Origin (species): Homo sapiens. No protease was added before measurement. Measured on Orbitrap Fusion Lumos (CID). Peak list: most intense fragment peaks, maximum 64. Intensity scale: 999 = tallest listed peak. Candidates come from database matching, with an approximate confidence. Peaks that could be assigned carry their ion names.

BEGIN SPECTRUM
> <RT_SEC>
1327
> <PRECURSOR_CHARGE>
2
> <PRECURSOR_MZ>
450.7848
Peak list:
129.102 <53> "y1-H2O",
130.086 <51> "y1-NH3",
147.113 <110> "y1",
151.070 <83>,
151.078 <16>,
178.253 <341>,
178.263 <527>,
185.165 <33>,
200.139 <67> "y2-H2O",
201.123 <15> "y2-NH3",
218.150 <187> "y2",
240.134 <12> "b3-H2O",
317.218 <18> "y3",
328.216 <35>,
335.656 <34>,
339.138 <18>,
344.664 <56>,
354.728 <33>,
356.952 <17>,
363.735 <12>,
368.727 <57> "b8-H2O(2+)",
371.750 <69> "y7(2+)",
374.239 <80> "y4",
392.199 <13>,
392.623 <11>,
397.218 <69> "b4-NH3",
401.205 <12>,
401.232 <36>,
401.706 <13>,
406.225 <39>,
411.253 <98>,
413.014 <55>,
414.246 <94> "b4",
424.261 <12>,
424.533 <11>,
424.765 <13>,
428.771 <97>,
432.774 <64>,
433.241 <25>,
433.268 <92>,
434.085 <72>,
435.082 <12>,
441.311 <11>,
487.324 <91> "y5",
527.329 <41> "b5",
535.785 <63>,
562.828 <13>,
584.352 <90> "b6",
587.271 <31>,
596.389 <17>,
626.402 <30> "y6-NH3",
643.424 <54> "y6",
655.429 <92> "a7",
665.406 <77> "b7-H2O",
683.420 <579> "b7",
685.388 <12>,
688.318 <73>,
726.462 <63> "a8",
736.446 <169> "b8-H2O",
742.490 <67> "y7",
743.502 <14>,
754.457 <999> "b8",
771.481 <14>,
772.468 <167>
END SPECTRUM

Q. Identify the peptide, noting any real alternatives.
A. GTVRIGVAK [99%]